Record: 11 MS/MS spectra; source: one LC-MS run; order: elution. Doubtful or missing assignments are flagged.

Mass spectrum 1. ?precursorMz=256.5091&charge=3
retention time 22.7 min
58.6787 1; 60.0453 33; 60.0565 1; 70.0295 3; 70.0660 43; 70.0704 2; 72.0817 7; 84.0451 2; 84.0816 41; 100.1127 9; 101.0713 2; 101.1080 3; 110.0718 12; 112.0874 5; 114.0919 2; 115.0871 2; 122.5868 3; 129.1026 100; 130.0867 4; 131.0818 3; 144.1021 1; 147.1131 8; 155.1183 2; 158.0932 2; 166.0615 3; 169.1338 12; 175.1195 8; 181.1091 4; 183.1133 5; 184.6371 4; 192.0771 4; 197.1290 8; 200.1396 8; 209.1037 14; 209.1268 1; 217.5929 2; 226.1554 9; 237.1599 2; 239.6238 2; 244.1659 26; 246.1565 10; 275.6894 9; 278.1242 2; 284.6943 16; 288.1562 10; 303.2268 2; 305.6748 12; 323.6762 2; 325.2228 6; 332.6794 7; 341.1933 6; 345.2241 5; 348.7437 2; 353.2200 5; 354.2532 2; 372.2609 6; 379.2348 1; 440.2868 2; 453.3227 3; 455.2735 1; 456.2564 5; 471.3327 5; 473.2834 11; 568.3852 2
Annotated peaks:
- P immonium, 70.07
- V immonium, 72.08
- K-NH3 immonium, 84.08
- K immonium, 101.11
- y2++, 122.59
- y1-H2O, 129.10
- y1-NH3, 130.09
- y1, 147.11
- b2-NH3, 183.11
- b2, 200.14
- y2-H2O, 226.16
- y2, 244.17
- y5++, 284.69
- internal KPV, 325.22
- y6++, 348.74
- y3-H2O, 354.25
- y3, 372.26
- b4-NH3, 379.23
- y4-H2O, 453.32
- y4, 471.33
- y5, 568.39
First choice: AKPVKPK - 0.99
Monoisotopic mass: 766.5065 Da; Precursor neutral mass: 766.505 Da

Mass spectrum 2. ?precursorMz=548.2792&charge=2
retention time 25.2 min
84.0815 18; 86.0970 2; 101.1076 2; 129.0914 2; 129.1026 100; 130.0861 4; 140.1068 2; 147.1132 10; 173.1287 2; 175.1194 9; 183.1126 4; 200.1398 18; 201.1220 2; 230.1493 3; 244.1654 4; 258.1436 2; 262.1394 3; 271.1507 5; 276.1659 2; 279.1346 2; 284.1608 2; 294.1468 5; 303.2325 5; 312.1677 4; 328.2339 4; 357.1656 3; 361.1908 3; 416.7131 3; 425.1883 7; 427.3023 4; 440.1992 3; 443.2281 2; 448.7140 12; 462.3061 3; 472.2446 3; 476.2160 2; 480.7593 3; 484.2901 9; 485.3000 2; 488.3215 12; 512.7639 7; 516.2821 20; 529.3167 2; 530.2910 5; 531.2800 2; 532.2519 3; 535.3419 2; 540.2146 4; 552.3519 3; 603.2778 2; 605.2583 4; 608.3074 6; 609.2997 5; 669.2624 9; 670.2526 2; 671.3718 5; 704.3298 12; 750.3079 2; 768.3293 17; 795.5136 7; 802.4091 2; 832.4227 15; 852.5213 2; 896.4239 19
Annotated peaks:
- K-NH3 immonium, 84.08
- K immonium, 101.11
- y1-H2O, 129.10
- y1-NH3, 130.09
- y1, 147.11
- b2-NH3, 183.11
- b2, 200.14
- y2-CH4SO, 230.15
- y2, 294.15
- b3, 328.23
- y3-CH4SO, 361.19
- y7-CH4SO++, 416.71
- y3, 425.19
- b4, 427.30
- y7-NH3++, 440.20
- y7++, 448.71
- y4-CH4SO, 476.22
- y8-CH4SO++, 480.76
- y8++, 512.76
- precursor-CH4SO++, 516.28
- y4, 540.21
- y5-CH4SO, 605.26
- y5, 669.26
- b6, 671.37
- y6-CH4SO, 704.33
- y6-H2O, 750.31
- y6, 768.33
- b7, 802.41
- y7-CH4SO, 832.42
- y7, 896.42
First choice: AKKVEDMM[+15.9949]K - 0.98
Monoisotopic mass: 1094.5464 Da; Precursor neutral mass: 1094.544 Da

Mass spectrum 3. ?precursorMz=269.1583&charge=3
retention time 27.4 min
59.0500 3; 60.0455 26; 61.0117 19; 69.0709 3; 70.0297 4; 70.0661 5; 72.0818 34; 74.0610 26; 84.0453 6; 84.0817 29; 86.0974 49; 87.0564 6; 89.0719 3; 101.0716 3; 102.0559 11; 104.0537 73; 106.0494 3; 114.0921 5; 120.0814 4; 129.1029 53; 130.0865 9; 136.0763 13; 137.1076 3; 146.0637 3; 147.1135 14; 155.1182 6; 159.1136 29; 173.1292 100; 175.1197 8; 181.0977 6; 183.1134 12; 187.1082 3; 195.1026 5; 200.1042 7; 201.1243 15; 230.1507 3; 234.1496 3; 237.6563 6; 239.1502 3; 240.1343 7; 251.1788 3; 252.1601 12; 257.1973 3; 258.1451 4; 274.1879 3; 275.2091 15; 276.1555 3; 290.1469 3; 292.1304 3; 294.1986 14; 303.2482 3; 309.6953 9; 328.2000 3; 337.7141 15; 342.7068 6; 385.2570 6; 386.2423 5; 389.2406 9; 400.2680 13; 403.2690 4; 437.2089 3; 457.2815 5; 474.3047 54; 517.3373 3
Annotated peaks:
- S immonium, 60.05
- y1++, 74.06
- Q-NH3 immonium, 84.05
- K-NH3 immonium, 84.08
- L/I immonium, 86.10
- Q immonium, 101.07
- M immonium, 104.05
- y1-H2O, 129.10
- y1-NH3, 130.09
- y1, 147.11
- y4++, 237.66
- y2-H2O, 257.20
- y2, 275.21
- y5++, 294.20
- internal AQK, 328.20
- y6++, 337.71
- y3-H2O, 385.26
- y3-NH3, 386.24
- y3, 403.27
- y4-NH3, 457.28
- y4, 474.30
First choice: MSLAQKK - 0.99
Monoisotopic mass: 804.4528 Da; Precursor neutral mass: 804.453 Da

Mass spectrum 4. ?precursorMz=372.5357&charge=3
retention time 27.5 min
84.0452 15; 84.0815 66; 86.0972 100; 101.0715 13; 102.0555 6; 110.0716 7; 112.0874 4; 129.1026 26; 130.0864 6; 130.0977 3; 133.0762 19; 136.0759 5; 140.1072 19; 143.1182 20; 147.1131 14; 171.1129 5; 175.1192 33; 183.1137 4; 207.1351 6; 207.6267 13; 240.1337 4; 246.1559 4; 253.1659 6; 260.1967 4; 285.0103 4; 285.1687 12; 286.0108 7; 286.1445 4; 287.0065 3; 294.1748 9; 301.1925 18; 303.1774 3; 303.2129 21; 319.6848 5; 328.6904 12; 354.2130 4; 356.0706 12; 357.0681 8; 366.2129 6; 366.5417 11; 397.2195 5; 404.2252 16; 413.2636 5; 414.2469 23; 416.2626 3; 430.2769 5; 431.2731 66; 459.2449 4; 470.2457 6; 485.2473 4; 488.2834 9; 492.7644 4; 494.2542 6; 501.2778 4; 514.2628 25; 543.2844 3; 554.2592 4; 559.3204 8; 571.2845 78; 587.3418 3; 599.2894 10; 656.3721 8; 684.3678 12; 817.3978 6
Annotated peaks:
- K-NH3 immonium, 84.08
- H immonium, 110.07
- R-NH3 immonium, 112.09
- y1-H2O, 129.10
- y1-NH3, 130.09
- y1, 147.11
- b2-NH3, 183.11
- y4++, 294.17
- b8++, 485.25
- y8++, 494.25
- y4, 587.34
- y6, 817.40
First choice: KAVDDFRHK - 0.65; alternatively RQGQELSAAR - 0.20
Precursor neutral mass: 1114.585 Da
Another precursor seems to contribute: LREDGIQKR (3+), giving y1 175.12, y2 303.21, y3 431.27, b4 514.26, b5 571.28, b6 684.37

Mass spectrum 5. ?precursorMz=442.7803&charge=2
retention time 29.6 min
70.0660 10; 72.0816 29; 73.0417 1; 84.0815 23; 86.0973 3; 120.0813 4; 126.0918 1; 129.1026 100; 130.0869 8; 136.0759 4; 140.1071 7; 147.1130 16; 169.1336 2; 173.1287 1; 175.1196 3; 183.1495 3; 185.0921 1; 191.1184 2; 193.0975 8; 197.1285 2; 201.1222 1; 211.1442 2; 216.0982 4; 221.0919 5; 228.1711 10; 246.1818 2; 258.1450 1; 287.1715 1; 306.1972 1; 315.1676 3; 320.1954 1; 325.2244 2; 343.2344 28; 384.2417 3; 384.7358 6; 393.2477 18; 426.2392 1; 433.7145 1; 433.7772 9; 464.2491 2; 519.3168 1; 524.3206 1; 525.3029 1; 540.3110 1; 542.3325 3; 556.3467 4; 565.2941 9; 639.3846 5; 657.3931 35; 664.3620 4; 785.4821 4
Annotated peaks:
- P immonium, 70.07
- V immonium, 72.08
- K-NH3 immonium, 84.08
- y1-H2O, 129.10
- y1-NH3, 130.09
- y1, 147.11
- internal VP-CO, 169.13
- internal VP, 197.13
- b2-NH3, 211.14
- internal TN, 216.10
- b2, 228.17
- y2, 246.18
- internal TNV, 315.17
- b6++, 320.20
- y3-H2O, 325.22
- y3, 343.23
- y7-H2O++, 384.24
- y7-NH3++, 384.74
- y7++, 393.25
- b4-NH3, 426.24
- precursor-H2O++, 433.78
- b5-H2O, 524.32
- b5-NH3, 525.30
- b5, 542.33
- y5, 556.35
- b6, 639.38
- y6, 657.39
- y7, 785.48
First choice: VKTNVPVK - 0.99
Monoisotopic mass: 883.5491 Da; Precursor neutral mass: 883.546 Da

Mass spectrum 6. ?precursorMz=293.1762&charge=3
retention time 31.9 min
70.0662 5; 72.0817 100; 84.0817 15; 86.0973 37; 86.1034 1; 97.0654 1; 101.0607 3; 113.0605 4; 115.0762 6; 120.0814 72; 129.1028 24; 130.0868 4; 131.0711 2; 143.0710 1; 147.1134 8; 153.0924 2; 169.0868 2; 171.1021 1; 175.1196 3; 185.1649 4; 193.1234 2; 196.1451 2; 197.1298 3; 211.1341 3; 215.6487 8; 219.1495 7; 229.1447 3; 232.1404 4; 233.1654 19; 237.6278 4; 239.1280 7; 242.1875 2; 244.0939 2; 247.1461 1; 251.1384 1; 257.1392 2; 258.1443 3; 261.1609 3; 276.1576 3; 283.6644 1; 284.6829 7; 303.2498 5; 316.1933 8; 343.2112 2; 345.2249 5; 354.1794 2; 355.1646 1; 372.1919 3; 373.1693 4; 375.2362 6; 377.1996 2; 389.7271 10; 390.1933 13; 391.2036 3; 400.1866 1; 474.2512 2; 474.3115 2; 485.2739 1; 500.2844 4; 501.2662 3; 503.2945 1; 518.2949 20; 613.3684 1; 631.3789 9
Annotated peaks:
- V immonium, 72.08
- K-NH3 immonium, 84.08
- L/I immonium, 86.10
- F immonium, 120.08
- y1-H2O, 129.10
- y1-NH3, 130.09
- y1, 147.11
- a2, 219.15
- internal FL-CO, 233.17
- internal LK, 242.19
- internal NE, 244.09
- b2, 247.15
- y4-NH3++, 251.14
- y2-H2O, 258.14
- internal FL, 261.16
- y2, 276.16
- y5++, 316.19
- y3-H2O, 372.19
- y3-NH3, 373.17
- y6++, 389.73
- internal LKNE, 485.27
- y4-H2O, 500.28
- y4-NH3, 501.27
- y4, 518.29
- y5-H2O, 613.37
- y5, 631.38
First choice: VFLKNEK - 0.99
Monoisotopic mass: 876.5069 Da; Precursor neutral mass: 876.507 Da

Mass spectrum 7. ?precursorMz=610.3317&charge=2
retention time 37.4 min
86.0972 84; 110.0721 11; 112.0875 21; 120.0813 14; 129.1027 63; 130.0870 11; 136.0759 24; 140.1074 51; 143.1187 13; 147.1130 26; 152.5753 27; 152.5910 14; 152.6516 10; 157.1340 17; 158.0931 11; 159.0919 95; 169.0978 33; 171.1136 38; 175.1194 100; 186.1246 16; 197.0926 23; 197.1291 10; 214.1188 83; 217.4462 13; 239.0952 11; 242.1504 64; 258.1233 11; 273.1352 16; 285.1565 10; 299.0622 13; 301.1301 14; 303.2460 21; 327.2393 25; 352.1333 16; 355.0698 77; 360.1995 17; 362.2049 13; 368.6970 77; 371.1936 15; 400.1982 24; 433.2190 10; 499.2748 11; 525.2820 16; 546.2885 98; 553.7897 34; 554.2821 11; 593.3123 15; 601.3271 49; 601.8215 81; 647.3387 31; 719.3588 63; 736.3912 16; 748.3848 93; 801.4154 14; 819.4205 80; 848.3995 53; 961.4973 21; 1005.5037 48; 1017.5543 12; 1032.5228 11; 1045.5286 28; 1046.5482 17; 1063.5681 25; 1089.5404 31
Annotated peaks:
- L/I immonium, 86.10
- R-NH3 immonium, 112.09
- Y immonium, 136.08
- a2, 143.12
- y1-NH3, 158.09
- b2, 171.11
- y1, 175.12
- b3, 242.15
- y3, 360.20
- y6++, 368.70
- internal GALE, 371.19
- y7++, 433.22
- y4-NH3, 499.27
- y9++, 525.28
- y10++, 553.79
- precursor-H2O++, 601.33
- precursor-NH3++, 601.82
- y6-NH3, 719.36
- y6, 736.39
- y7-NH3, 848.40
- y9-NH3, 1032.52
- y10-NH3, 1089.54
First choice: IGALEGYRGQR - 0.99
Monoisotopic mass: 1218.6469 Da; Precursor neutral mass: 1218.649 Da

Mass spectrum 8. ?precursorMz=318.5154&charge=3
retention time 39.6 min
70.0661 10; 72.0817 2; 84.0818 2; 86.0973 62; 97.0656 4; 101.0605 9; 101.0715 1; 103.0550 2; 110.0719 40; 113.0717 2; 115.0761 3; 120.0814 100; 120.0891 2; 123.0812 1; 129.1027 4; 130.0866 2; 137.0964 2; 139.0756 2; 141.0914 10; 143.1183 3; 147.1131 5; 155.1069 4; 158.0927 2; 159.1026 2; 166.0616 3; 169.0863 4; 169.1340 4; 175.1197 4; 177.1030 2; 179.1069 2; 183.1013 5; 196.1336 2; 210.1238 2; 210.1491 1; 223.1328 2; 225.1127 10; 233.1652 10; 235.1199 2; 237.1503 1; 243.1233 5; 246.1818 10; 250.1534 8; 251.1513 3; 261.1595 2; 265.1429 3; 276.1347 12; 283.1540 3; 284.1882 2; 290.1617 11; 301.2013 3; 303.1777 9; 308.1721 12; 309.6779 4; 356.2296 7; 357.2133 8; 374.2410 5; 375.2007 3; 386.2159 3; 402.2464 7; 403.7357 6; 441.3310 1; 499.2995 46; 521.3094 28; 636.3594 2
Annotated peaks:
- P immonium, 70.07
- V immonium, 72.08
- L/I immonium, 86.10
- H immonium, 110.07
- F immonium, 120.08
- y1-NH3, 158.09
- y1, 175.12
- a2, 177.10
- internal HP, 235.12
- y5++, 250.15
- internal IH, 251.15
- y3, 303.18
- internal GIH, 308.17
- y4, 402.25
- y8++, 403.74
- y5, 499.30
- y6, 636.36
First choice: FGIHPVAGR - 0.99
Monoisotopic mass: 952.5243 Da; Precursor neutral mass: 952.524 Da

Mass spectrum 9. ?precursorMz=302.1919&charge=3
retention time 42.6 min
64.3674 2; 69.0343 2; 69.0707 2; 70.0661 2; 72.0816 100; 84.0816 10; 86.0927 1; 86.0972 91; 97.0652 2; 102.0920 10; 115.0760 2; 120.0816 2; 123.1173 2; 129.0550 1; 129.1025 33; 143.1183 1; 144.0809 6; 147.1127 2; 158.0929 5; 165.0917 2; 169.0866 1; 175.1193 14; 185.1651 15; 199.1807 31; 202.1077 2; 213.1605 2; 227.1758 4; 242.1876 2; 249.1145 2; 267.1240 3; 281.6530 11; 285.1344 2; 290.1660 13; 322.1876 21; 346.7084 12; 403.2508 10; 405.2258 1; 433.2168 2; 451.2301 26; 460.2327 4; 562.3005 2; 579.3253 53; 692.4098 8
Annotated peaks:
- V immonium, 72.08
- K-NH3 immonium, 84.08
- L/I immonium, 86.10
- F immonium, 120.08
- y1-NH3, 158.09
- y1, 175.12
- a2, 185.17
- internal LI-CO, 199.18
- b2, 213.16
- internal LI, 227.18
- internal IK, 242.19
- y4-NH3++, 281.65
- y4++, 290.17
- y2, 322.19
- y5++, 346.71
- y6++, 403.25
- y3-H2O, 433.22
- y3, 451.23
- y4-NH3, 562.30
- y4, 579.33
- y5, 692.41
First choice: VLIKEFR - 0.99
Monoisotopic mass: 903.5542 Da; Precursor neutral mass: 903.554 Da

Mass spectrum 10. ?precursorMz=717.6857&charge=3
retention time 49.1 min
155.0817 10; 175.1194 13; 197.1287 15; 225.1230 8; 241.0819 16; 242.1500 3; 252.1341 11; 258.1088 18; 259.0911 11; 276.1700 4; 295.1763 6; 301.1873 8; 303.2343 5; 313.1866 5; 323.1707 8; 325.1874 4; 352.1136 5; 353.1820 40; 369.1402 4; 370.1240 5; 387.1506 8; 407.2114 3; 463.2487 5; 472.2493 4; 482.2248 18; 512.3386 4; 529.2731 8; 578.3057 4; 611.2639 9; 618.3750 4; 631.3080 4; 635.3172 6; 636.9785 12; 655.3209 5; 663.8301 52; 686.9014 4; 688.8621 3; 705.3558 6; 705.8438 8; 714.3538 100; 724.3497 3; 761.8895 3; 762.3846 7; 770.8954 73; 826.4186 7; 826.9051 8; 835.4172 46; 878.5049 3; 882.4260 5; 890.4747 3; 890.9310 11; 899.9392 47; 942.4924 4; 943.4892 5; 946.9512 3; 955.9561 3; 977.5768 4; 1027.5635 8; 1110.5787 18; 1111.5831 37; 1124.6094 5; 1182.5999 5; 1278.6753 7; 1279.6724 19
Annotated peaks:
- y1, 175.12
- a2, 197.13
- b2, 225.12
- internal EE-H2O, 241.08
- internal IQ, 242.15
- internal QE, 258.11
- internal EE, 259.09
- a3, 325.19
- b3, 353.18
- internal QEE-H2O, 369.14
- internal QEE, 387.15
- y8++, 463.25
- b4, 482.22
- b5, 611.26
- y11++, 635.32
- y12-NH3++, 655.32
- y12++, 663.83
- y13-H2O++, 705.36
- y13-NH3++, 705.84
- y13++, 714.35
- b6, 724.35
- y14-H2O++, 761.89
- y14-NH3++, 762.38
- y14++, 770.90
- y15-H2O++, 826.42
- y15-NH3++, 826.91
- y15++, 835.42
- b8, 882.43
- y16-H2O++, 890.93
- y16++, 899.94
First choice: [-17.0265]-QIQEEITGNTEALSGRHER - 0.99
Monoisotopic mass: 2150.0352 Da; Precursor neutral mass: 2150.035 Da
Another precursor seems to contribute: GPPAPAPEVEELAR (2+), giving b2 155.08, b3 252.13, b4 323.17, y8 942.49, y10 1110.58, y12 1278.68

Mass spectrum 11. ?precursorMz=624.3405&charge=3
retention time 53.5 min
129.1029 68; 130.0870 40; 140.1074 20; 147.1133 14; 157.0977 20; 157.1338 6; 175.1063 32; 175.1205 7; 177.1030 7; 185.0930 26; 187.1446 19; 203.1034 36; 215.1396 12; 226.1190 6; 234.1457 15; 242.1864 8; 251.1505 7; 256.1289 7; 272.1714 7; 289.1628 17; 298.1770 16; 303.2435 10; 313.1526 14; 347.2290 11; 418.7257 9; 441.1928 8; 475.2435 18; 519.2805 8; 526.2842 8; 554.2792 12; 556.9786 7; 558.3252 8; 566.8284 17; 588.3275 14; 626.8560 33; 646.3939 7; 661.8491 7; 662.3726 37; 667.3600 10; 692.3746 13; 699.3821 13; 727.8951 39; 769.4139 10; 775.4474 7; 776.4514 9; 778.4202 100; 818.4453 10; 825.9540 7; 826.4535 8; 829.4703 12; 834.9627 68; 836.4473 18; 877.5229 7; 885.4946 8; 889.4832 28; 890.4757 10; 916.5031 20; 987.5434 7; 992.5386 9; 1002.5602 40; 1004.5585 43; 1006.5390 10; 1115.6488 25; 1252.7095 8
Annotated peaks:
- y1-H2O, 129.10
- y1-NH3, 130.09
- y1, 147.11
- a2, 175.11
- b2-H2O, 185.09
- internal TI-CO, 187.14
- b2, 203.10
- internal TI, 215.14
- y2, 234.15
- internal HL, 251.15
- b3-H2O, 298.18
- y3, 347.23
- internal TMAH, 441.19
- y14+++, 519.28
- y15+++, 556.98
- y10++, 558.33
- y11++, 626.86
- y12++, 662.37
- y13++, 727.90
- y14-H2O++, 769.41
- y14++, 778.42
- y7, 818.45
- y15-H2O++, 825.95
- y15-NH3++, 826.45
- y15++, 834.96
- y16++, 885.49
- y8, 889.48
- y9, 1002.56
- y10, 1115.65
- y11, 1252.71
First choice: TTITMAHLLAAREDLSK - 0.99
Monoisotopic mass: 1869.9982 Da; Precursor neutral mass: 1870.000 Da

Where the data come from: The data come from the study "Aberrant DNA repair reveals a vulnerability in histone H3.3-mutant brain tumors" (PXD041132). Biological source: Homo sapiens. The study asks how pediatric glioma histone H3.3 mutations (K27M, G34R, G34V) affect histone modifications alongside aberrant DNA repair. U2OS cells expressing SNAP-tagged wild-type or mutant H3.3 were extracted, and histone bands were profiled for post-translational modifications by label-free LC-MS/MS, with solvent blanks included. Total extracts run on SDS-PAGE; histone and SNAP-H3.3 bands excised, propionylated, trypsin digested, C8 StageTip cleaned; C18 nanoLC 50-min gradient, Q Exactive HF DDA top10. Sample conditions: strain: U2OS; material: cells (histone gel bands from total extract). Proteins were proteolysed with trypsin. Setup: Q Exactive HF, HCD.